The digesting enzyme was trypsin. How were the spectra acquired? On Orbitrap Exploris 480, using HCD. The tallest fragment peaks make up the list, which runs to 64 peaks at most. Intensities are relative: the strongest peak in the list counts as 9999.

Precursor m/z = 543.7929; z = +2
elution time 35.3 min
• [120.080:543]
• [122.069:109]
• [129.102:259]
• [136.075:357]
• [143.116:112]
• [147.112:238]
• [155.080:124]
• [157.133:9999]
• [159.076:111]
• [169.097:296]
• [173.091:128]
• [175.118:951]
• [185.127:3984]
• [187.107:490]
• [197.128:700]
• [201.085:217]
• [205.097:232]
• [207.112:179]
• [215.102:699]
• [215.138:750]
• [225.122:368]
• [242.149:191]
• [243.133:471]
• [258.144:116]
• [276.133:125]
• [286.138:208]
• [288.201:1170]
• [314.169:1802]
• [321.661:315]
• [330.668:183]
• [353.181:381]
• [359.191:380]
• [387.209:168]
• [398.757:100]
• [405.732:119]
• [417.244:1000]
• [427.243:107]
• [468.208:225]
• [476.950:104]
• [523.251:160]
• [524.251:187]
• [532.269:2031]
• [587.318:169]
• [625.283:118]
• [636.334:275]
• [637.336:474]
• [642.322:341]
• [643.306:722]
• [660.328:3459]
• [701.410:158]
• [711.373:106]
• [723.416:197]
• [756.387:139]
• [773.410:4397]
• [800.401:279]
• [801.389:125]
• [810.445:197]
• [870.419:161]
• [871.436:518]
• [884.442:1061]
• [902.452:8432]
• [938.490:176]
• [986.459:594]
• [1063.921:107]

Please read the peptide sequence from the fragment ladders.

Precursor: m/z 543.7929; charge: 2+; neutral mass: 1085.571 Da.

y series, reading in from the C-terminus, initial value water plus a proton (19.018):
y1 175.118: +156.100 = R
y2 288.201: +113.083 = L/I
y3 417.244: +129.043 = E
y4 532.269: +115.025 = D
y5 660.328: +128.059 = Q
y6 773.410: +113.082 = L/I
y7 902.452: +129.042 = E
From the end of the y ladder to the whole peptide (MH+): 184.13 = tentatively A + L/I, order unknown

b series (read from the N-terminus; start 1.007, a proton):
b2 185.127: +184.120 = tentatively A + L/I, order unknown
b3 314.169: +129.042 = E

That gives <gap 184.120>ELQDELR; these steps do not settle the rest. L stands for leucine or isoleucine, which have the same mass.

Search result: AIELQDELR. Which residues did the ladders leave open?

AI accounts for the 184.120 gap (calc. 184.121).
Calculated mass 1085.572 Da; observed 1085.571 Da.

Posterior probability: 0.99
What each peak is: 157.133: a2, 175.118: y1, 185.127: b2, 215.138: internal IE-CO, 225.122: internal IE-H2O, 242.149: internal LQ, 243.133: internal IE, 288.201: y2, 314.169: b3, 321.661: y5-H2O²⁺, 330.668: y5²⁺, 387.209: y6²⁺, 417.244: y3, 532.269: y4, 642.322: y5-H2O, 643.306: y5-NH3, 660.328: y5, 756.387: y6-NH3, 773.410: y6, 884.442: y7-H2O, 902.452: y7